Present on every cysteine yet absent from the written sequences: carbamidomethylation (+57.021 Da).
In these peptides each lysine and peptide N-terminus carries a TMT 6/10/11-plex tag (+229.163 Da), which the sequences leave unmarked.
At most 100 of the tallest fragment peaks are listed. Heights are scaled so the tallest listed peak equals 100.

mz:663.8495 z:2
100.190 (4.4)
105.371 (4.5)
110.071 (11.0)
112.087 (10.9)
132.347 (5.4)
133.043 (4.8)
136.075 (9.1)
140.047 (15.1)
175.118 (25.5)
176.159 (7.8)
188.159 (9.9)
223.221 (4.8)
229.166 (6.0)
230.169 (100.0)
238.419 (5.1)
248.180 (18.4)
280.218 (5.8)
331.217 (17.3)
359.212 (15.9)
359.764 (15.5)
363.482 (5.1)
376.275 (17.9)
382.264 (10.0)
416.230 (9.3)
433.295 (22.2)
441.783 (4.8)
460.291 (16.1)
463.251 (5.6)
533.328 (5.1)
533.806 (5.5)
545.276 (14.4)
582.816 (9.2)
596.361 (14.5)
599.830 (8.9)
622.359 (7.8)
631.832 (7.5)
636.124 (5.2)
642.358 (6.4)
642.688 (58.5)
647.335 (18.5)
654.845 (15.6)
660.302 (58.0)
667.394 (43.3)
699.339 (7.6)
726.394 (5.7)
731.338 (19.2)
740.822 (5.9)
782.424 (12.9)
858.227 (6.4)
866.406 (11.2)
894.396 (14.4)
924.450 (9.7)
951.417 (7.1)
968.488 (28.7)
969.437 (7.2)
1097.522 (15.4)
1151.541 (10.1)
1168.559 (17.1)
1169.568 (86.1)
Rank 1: EGEDAYGK
Confidence: firm
Explained intensity: 46%
Measured neutral mass: 1325.684 Da
Order taken from the database: none
Interpreted peaks: 230.169 is intact tag; 660.302 is b4; 667.394 is y4; 968.488 is y7; 433.295 is y2; 731.338 is b5; 376.275 is y1; 331.217 is a1; 359.212 is b1; 654.845 is prec-H2O++; 596.361 is y3; 545.276 is b3; 894.396 is b6; 782.424 is y5; 866.406 is a6; 416.230 is b2; 136.075 is imm(Y); 951.417 is b7

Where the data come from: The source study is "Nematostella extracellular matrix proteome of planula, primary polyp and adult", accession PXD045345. In terms of species, the sample is from Nematostella vectensis. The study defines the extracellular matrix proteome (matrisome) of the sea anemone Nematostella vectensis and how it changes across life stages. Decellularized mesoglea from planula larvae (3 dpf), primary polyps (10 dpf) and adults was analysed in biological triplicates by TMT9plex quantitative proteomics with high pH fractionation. Conditions of this sample: material: decellularized mesoglea (extracellular matrix). enzyme=trypsin. Instrument used: Q Exactive.